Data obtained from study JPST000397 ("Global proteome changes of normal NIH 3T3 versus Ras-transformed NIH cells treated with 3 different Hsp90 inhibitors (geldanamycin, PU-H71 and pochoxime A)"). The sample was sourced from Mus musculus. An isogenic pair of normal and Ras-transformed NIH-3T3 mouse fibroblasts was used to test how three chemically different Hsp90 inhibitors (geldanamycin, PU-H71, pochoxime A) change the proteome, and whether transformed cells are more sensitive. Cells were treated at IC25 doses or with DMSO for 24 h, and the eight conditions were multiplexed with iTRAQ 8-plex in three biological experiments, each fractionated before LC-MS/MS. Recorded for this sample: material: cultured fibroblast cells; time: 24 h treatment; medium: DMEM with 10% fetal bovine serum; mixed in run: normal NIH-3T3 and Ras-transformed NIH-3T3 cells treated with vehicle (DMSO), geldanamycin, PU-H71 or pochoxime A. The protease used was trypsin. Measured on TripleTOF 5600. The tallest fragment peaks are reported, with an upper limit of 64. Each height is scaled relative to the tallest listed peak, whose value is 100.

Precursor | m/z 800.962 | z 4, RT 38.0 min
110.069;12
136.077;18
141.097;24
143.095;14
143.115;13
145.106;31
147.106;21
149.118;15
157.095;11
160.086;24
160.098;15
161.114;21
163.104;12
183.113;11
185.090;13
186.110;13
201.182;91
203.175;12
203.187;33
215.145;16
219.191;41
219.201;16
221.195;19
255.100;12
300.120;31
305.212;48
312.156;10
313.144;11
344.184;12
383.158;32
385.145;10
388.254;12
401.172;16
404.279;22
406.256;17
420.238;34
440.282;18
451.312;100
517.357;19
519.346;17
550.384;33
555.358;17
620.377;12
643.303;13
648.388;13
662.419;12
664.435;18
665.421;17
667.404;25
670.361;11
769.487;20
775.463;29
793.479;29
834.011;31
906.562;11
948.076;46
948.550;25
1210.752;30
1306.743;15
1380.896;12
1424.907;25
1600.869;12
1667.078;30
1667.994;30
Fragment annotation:
300.120,internal PSD
305.212,intact tag
406.256,b1
451.312,y1
519.346,b2
550.384,y2
555.358,b5 2+
662.419,b7 2+
664.435,y3
769.487,b9 2+
775.463,y4-H2O
793.479,y4
834.011,b10 2+
906.562,y5
948.076,b12 2+
1210.752,b6
1424.907,b8
Call: (+304.21)-TLTGK(+304.21)TITLEVEPSDTIENVK(+304.21)
Certainty: 99%
Formula: C120[13C]21H242N33[15N]3O46; Bonds covered: 14 of 20; Order taken from the database: T3-K5, V11-E12, P13-T16